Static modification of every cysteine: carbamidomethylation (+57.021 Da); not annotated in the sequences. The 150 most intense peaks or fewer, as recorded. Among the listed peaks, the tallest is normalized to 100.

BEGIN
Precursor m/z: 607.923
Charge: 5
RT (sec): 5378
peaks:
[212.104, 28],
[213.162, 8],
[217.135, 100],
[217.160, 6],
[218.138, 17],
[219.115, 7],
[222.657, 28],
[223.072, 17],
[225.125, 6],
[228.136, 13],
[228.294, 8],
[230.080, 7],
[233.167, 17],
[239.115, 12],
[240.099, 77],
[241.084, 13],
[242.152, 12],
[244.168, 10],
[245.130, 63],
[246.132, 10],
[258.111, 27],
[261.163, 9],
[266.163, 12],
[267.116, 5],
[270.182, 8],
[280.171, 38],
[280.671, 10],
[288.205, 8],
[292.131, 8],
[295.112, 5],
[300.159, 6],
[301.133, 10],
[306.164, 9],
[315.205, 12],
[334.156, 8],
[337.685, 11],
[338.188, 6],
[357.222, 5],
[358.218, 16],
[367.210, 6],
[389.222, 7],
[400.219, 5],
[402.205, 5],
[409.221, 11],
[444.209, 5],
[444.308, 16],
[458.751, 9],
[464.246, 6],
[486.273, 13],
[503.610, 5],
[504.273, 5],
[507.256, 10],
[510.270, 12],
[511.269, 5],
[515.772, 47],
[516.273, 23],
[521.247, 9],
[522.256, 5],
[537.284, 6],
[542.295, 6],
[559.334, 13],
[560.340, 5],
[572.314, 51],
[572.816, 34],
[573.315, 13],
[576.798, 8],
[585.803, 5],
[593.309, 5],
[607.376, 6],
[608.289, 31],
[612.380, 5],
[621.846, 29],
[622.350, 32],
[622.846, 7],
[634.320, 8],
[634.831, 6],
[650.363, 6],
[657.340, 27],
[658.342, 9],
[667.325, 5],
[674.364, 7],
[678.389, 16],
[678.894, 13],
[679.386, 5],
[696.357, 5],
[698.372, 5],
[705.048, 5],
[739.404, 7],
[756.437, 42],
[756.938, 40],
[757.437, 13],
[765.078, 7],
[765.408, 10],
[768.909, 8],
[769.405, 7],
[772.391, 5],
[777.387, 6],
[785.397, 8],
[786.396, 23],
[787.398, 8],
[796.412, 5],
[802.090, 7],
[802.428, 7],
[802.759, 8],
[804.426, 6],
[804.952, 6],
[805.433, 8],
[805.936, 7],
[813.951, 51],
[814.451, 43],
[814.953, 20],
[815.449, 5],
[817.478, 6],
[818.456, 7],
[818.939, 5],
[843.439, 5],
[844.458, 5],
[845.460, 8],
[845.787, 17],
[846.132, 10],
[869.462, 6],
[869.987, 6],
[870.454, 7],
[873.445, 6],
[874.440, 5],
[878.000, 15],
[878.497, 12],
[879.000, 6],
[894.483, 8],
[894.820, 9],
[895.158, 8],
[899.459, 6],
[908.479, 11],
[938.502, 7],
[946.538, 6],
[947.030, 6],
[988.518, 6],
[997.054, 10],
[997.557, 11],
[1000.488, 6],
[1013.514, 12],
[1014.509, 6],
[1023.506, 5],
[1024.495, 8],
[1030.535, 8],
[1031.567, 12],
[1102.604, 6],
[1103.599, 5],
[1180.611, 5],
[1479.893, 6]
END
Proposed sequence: EQPFLQYHTHKDGVLVINIEDDRIR
Confidence: 99%
Molecular formula: C135H211N39O41 | Theoretical neutral mass: 3034.5625 Da | Stretches of unproven order: E1-Q2, L5-Q6, Y7-H8, G13-V14, I24-R25
Interpreted peaks:
213.162  internal VL
217.135  internal PF-CO
218.138  internal PF-CO iso1
222.657  y3++
228.136  internal IN
233.167  internal FL-CO
239.115  internal HT
240.099  b2-H2O
241.084  b2-NH3
242.152  internal LQ
245.130  internal PF
246.132  internal PF iso1
258.111  b2
261.163  internal FL
266.163  internal HK
270.182  internal GVL
280.171  y4++
280.671  y4++ iso1
288.205  y2
292.131  internal QY
301.133  internal YH
306.164  y7+++
337.685  y5++
338.188  y5++ iso1
367.210  internal THK
389.222  internal FLQ
400.219  internal KDGV
402.205  y6++
444.308  y3
458.751  y7++
486.273  internal QPFL
504.273  internal HTHK
507.256  y8-NH3++
515.772  y8++
516.273  y8++ iso1
559.334  y4
560.340  y4 iso1
572.314  y9++
572.816  y9++ iso1
573.315  y9++ iso2
621.846  y10++
622.350  y10++ iso1
622.846  y10++ iso2
657.340  y5-NH3
658.342  y5-NH3 iso1
674.364  y5
678.389  y11++
678.894  y11++ iso1
696.357  b11-H2O++
756.437  y13++
756.938  y13++ iso1
757.437  y13++ iso2
765.078  y19+++
765.408  y19+++ iso1
785.397  y6-H2O
786.396  internal PFLQYH
787.398  internal PFLQYH iso1
804.952  y14-H2O++
805.433  y14-NH3++
805.936  y14-NH3++ iso1
813.951  y14++
814.451  y14++ iso1
814.953  y14++ iso2
815.449  y14++ iso3
845.460  y21+++
845.787  y21+++ iso1
878.000  y15++
878.497  y15++ iso1
879.000  y15++ iso2
894.483  y22+++
894.820  y22+++ iso1
895.158  y22+++ iso2
899.459  y7-NH3
946.538  y16++
997.054  y17++
997.557  y17++ iso1
1013.514  y8-NH3
1014.509  y8-NH3 iso1
1030.535  y8

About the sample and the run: Origin (species): Bombyx mori. Sample details: material: whole animal; time: egg, freshly laid (white); stage: egg. The protease here was trypsin. MS2 spectra: HCD, acquired on Orbitrap Exploris 480.